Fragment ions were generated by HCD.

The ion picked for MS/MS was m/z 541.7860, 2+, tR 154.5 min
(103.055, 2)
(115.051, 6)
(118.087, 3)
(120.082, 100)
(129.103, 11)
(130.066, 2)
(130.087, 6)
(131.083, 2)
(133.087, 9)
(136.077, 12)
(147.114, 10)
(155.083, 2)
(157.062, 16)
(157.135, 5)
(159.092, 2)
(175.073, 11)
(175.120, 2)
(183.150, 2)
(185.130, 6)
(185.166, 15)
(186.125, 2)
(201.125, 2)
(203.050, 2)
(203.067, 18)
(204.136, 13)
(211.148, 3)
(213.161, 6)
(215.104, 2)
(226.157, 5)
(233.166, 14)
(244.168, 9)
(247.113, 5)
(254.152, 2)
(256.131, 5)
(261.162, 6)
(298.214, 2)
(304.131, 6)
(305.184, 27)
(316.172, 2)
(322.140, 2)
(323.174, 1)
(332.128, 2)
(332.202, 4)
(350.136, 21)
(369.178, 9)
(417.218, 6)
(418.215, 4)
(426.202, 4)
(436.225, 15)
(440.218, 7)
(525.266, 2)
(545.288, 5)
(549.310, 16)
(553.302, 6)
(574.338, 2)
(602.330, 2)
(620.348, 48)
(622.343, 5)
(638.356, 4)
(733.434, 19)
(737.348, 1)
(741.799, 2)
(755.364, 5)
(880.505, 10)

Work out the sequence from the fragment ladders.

Precursor (2+) at m/z 541.7860: neutral mass 1081.557 Da.

y series from the C-terminal end, starting value H2O + H+ (19.018):
y1 147.114: +128.096 = K
y2 204.136: +57.022 = G
y3 305.184: +101.048 = T
y4 436.225: +131.041 = M
y5 549.310: +113.085 = L/I
y6 620.348: +71.038 = A
y7 733.434: +113.086 = L/I
y8 880.505: +147.071 = F
Between the last y ion and the whole peptide (MH+): 202.06 = a gap (could be A + M, or D + S, in either order)

b ladder, starting at 1.007 for a proton, read from the N-terminus:
b2 203.067: +202.060 = a gap (could be A + M, or D + S, in either order)
b3 350.136: +147.069 = F

These steps get as far as [202.060 Da]FLALMTGK, leaving the gaps open. Read L as L or I.

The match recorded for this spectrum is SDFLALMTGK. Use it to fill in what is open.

SD weighs 202.059, for the gap of 202.060.
The peptide's calculated mass is 1081.548 Da.

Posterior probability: 0.99
Explained peaks: 147.114 = y1, 204.136 = y2, 305.184 = y3, 436.225 = y4, 549.310 = y5, 620.348 = y6, 733.434 = y7, 880.505 = y8, 203.067 = b2, 350.136 = b3, 129.103 = y1-H2O, 130.087 = y1-NH3, 186.125 = y2-H2O, 418.215 = y4-H2O, 332.128 = b3-H2O, 175.073 = a2, 322.140 = a3, 157.135 = int LA-CO, 185.130 = int LA, 233.166 = int FL-CO, 261.162 = int FL, 298.214 = int LAL, 316.172 = int ALM, 332.202 = int FLA, 417.218 = int ALMT, 120.082 = imm. F